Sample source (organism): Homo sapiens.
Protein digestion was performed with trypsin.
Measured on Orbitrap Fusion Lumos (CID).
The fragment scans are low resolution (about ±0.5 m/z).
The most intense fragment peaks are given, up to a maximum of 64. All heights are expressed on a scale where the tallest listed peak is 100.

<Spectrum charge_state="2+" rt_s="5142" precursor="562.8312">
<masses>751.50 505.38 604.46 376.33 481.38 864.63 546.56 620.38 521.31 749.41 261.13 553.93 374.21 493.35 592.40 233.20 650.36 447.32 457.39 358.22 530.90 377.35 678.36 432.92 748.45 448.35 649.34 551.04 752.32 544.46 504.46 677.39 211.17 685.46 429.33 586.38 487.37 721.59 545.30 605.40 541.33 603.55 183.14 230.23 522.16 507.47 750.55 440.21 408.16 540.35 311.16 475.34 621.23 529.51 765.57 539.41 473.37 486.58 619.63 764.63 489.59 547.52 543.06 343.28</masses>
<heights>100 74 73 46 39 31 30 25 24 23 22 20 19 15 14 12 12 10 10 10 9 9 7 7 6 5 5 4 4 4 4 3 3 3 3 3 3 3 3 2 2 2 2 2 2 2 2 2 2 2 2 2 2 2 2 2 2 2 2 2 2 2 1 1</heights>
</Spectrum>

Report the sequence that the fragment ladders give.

Precursor: m/z 562.8312; charge: 2+; neutral mass: 1123.648 Da.

Starting from water plus a proton (19.018), the y series reads from the C-terminus:
y1 376.33: +357.31 = K(+229.16)
y2 505.38: +129.05 = E
y3 604.46: +99.08 = V
y4 751.50: +147.04 = F
y5 864.63: +113.13 = L/I
Gap from the last y ion to MH+: 260.03 = a gap that could be E + M, or F + L/I, or L/I + M(+15.99), or P + Y

b series, read from the N-terminus, beginning at a proton (1.007):
b2 261.13: +260.12 = a gap that could be E + M, or F + L/I, or L/I + M(+15.99), or P + Y
b3 374.21: +113.08 = L/I
b4 521.31: +147.10 = F
b5 620.38: +99.07 = V
b6 749.41: +129.03 = E
Final b -> MH+ less water: 357.23 = K(+229.16)

What the steps support is <260.12>LFVEK[TMT6plex]; they leave the rest open. Each L may be isoleucine.

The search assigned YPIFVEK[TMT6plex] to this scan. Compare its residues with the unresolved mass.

The gap of 260.12 is YP, calculated 260.116.
Total: 1123.648 Da calculated, 1123.648 Da from the precursor.

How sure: confident, 99%
Matched peaks:
y1: 376.33
y2: 505.38
y3: 604.46
y4: 751.50
y5: 864.63
y5(2+): 432.92
y6(2+): 481.38
b2: 261.13
b3: 374.21
b4: 521.31
b5: 620.38
b6: 749.41
y1-18: 358.22
y2-18: 487.37
y3-18: 586.38
a2: 233.20
a4: 493.35
a5: 592.40
p-18(2+): 553.93
y1 M+1: 377.35
b4 M+1: 522.16
y3 M+1: 605.40
b5 M+1: 621.23
b6 M+1: 750.55
y4 M+1: 752.32